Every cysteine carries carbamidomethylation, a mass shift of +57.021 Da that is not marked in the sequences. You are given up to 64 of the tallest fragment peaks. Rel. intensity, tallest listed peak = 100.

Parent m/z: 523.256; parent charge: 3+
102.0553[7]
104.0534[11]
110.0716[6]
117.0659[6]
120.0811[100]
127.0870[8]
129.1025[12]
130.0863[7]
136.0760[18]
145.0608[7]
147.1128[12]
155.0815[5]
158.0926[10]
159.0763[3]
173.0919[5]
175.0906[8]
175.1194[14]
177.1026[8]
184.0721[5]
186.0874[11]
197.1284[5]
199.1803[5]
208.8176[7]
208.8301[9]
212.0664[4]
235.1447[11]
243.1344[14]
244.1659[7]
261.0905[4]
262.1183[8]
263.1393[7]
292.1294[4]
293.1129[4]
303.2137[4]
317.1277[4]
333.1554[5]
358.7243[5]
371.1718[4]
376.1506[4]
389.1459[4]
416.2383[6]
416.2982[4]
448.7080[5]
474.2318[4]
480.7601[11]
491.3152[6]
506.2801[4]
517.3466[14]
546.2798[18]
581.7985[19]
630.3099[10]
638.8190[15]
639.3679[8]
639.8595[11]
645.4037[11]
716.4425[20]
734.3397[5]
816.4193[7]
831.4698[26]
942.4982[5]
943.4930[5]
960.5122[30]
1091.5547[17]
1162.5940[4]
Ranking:
1. SGFNAMEDAQTLRK (almost certain)
Modified residues: none
Elemental formula: C65H106N20O23S
Theoretical neutral mass: 1566.7460 Da
Matched intensity: 67%
Source protein: Annexin A4 (ANXA4, P09525)
Species: Homo sapiens
Residues whose order the peaks leave open: S1-G2
Identified fragments:
* 120.0811 = imm F
* 960.5122 = y8
* 831.4698 = y7
* 716.4425 = y6
* 581.7985 = y10^2
* 546.2798 = y9^2
* 1091.5547 = y9
* 638.8190 = y11^2
* 517.3466 = y4
* 129.1025 = y1-H2O
* 147.1128 = y1
* 186.0874 = internal-NA
* 480.7601 = y8^2
* 104.0534 = imm M
* 645.4037 = y5
* 630.3099 = y11-NH3^2
* 158.0926 = internal-NA-CO
* 262.1183 = internal-FN
* 145.0608 = b2
* 102.0553 = imm E
* 130.0863 = y1-NH3
* 117.0659 = a2
* 416.2383 = y7^2
* 943.4930 = y8-NH3
* 942.4982 = y8-H2O
* 358.7243 = y6^2
* 333.1554 = internal-FNA
* 292.1294 = b3
* 317.1277 = internal-NAM
* 416.2982 = y3
* 303.2137 = y2
* 389.1459 = b4-NH3
* 261.0905 = internal-ME
* 1162.5940 = y10

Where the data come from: Sample source (organism): Homo sapiens. Sample conditions: material: stimulated saliva; extract: LysC and trypsin digest; method: nano-LC C18 reversed phase, Q Exactive HF, top12 DDA HCD. Fragmentation = HCD.